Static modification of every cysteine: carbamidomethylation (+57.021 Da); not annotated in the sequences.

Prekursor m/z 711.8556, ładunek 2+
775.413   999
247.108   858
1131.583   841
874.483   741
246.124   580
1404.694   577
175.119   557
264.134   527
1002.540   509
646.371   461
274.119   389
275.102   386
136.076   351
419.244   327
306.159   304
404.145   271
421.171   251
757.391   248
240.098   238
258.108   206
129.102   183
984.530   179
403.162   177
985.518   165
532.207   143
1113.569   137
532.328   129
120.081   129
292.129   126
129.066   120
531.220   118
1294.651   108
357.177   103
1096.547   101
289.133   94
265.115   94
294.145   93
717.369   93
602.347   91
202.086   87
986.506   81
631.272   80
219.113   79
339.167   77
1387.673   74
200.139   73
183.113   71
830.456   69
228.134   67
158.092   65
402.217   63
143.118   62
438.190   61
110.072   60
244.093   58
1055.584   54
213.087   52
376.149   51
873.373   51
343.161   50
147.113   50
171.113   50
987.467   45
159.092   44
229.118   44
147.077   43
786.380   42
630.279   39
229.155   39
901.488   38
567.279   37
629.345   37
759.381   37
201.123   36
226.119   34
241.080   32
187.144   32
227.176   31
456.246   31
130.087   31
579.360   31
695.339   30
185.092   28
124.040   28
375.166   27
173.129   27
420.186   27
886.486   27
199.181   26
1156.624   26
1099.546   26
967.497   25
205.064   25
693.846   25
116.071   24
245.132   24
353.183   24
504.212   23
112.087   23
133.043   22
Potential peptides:
1. QYEQVENIIMR (confident)
Modifications: none; Theoretical neutral mass: 1421.6973 Da; Error: -0.5 ppm; Cleavages seen: 10 of 10; From protein: La protein homolog (LOC118273541, A0A2H1VAV5); Precursor neutral mass: 1421.697 Da; Stretches of unproven order: none
Peak labels: 112.09 Imm-R-NH3, 136.08 Imm-Y, 158.09 y1-NH3, 175.12 y1, 199.18 int. II-CO, 200.14 int. QV-CO, 201.12 int. VE-CO, 227.18 int. II, 228.13 int. QV, 229.12 int. VE, 240.10 int. EQ-H2O, 244.09 int. EN, 245.13 int. IM, 258.11 int. EQ, 264.13 a2, 274.12 b2-H2O, 275.10 b2-NH3, 289.13 y2-NH3, 292.13 b2, 306.16 y2, 339.17 int. EQV-H2O, 343.16 int. VEN, 357.18 int. EQV, 402.22 y3-NH3, 403.16 b3-H2O, 404.15 b3-NH3, 419.24 y3, 421.17 b3, 456.25 int. VENI, 531.22 b4-H2O, 532.21 b4-NH3, 532.33 y4, 629.35 y5-NH3, 631.27 b5-NH3, 646.37 y5, 775.41 y6, 873.37 b7-H2O, 874.48 y7, 984.53 y8-H2O, 985.52 y8-NH3, 1002.54 y8, 1099.55 b9-H2O, 1113.57 y9-H2O, 1131.58 y9, 1294.65 y10

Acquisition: The study covers Spodoptera frugiperda and Trichoplusia ni. Peptides were produced with trypsin as the protease. Fragment m/z values are singly charged equivalents where a charge could be assigned, and as recorded otherwise.